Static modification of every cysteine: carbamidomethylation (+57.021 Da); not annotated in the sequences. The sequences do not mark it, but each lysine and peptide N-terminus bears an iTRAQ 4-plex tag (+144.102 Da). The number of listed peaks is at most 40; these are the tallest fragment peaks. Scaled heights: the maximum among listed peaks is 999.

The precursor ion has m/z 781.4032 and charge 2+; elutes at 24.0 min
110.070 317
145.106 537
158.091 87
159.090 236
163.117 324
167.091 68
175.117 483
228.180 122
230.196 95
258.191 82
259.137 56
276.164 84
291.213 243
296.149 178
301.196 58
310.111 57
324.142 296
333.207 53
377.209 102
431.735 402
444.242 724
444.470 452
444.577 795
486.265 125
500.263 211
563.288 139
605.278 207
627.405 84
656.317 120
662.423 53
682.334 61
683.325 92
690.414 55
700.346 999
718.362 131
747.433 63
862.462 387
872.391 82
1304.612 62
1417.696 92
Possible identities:
* ICKGDHWTTR, 99%
PTMs: only the fixed ones
Elemental formula: C62[13C]6H108N20[15N]2O18S
Error: -10.0 ppm
Intensity explained: 62%
Bond coverage: 8 of 9
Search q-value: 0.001
Species: Homo sapiens
Identified fragments: imm. H = 110.070 | intact tag = 145.106 | y1-NH3 = 158.091 | imm. W = 159.090 | y1 = 175.117 | a1 = 230.196 | b1 = 258.191 | y2-NH3 = 259.137 | y2 = 276.164 | int(HW-CO) = 296.149 | int(GDH) = 310.111 | int(HW) = 324.142 | y3 = 377.209 | b5++ = 431.735 | b6++ = 500.263 | y4 = 563.288 | int(CKGD) = 605.278 | a3 = 662.423 | y5-H2O = 682.334 | y5-NH3 = 683.325 | b3 = 690.414 | y5 = 700.346 | b4 = 747.433 | b5 = 862.462 | y7 = 872.391 | y9 = 1304.612

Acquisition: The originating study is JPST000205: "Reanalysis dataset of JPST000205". Sampled organism(s): Homo sapiens. The sample: strain: HCT116; material: cells; health: colorectal cancer; itraq mix: metastatic clone (116, 117) vs non-metastatic parent clone (114, 115). Proteolytic enzyme: trypsin. Mass spectrometer: LTQ Orbitrap Velos.